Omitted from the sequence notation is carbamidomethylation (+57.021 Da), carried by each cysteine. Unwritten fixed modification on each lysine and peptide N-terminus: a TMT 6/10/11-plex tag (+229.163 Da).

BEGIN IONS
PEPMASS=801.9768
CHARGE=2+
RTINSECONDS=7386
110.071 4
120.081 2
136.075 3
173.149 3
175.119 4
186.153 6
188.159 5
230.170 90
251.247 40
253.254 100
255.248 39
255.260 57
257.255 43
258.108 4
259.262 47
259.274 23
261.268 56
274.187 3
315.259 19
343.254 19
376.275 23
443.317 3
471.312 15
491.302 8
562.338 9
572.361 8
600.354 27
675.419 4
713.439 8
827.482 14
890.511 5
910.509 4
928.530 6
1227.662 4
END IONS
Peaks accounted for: y1 +K 376.275, y2 +D 491.302, y3 +A 562.338, y4 +I 675.419, y6 +NT 890.511, b1 +L 343.254, b2 +Q 471.312, b3 +E 600.354, b4 +L 713.439, b5 +N 827.482, b6 +T 928.530, b6-18 910.509, a1 315.259, a2 443.317, a3 572.361, whole tag 230.170
Sequence: LQELNTIADK
Confidence: confident
PTMs: only the fixed ones
Monoisotopic mass: 1601.9394 Da
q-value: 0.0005
Protein's organism: Mytilus galloprovincialis
Neutral mass: 1601.939 Da

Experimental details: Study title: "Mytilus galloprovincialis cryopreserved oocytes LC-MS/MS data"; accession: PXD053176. Taxon: Mytilus galloprovincialis. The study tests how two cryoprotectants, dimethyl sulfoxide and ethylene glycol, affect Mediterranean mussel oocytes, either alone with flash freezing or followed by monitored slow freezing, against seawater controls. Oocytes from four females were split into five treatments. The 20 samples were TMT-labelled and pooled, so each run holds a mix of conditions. Sample conditions: material: oocytes; multiplexed conditions: seawater control, DMSO 1.5 M, ethylene glycol 1.5 M, each cryoprotectant with flash freezing or monitored slow freezing; fraction: 4. Protease for the digest: trypsin. Measured on LTQ Orbitrap Elite.